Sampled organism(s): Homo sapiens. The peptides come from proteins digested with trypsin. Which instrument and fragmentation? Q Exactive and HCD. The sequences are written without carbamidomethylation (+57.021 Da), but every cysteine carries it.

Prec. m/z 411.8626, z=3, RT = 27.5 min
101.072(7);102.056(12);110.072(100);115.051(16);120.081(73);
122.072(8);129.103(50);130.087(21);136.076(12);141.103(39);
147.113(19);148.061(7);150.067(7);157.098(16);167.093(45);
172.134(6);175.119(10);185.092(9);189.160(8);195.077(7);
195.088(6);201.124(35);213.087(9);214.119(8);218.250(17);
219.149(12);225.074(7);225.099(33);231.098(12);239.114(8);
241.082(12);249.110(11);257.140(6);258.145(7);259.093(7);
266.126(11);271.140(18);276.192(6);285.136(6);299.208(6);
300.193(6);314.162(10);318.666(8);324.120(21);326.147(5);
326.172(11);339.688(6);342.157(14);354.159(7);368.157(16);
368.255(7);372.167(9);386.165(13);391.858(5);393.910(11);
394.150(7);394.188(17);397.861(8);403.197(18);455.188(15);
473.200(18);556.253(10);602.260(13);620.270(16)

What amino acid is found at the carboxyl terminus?
E = glutamate.

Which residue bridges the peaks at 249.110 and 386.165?
Gap: 137.055 | Match: histidine (H) | Residue mass: 137.059

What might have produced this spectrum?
{"EEIK[GG]FSHTE": "99%"}

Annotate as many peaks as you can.
ion	m/z
immonium H	110.072
immonium F	120.081
y4+	473.200
y5+	620.270
y3-H2O+	368.157
y4-H2O+	455.188
y5-H2O+	602.260
y3+	386.165
a1+	102.056
b2-H2O+	241.082
a2+	231.098
y2+	249.110
int FSH	372.167
y1+	148.061
int FSH-H2O	354.159
b2+	259.093
int SHT	326.147

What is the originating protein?
Lysosomal dipeptide transporter MFSD1 (MFSD1, Q9H3U5), residues 457 to 465.

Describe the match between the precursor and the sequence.
The theoretical value, m/z 411.8631, yields a relative error of -1.1 ppm.

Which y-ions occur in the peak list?
y1, y2, y3, y4 and y5.

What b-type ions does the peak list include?
b2.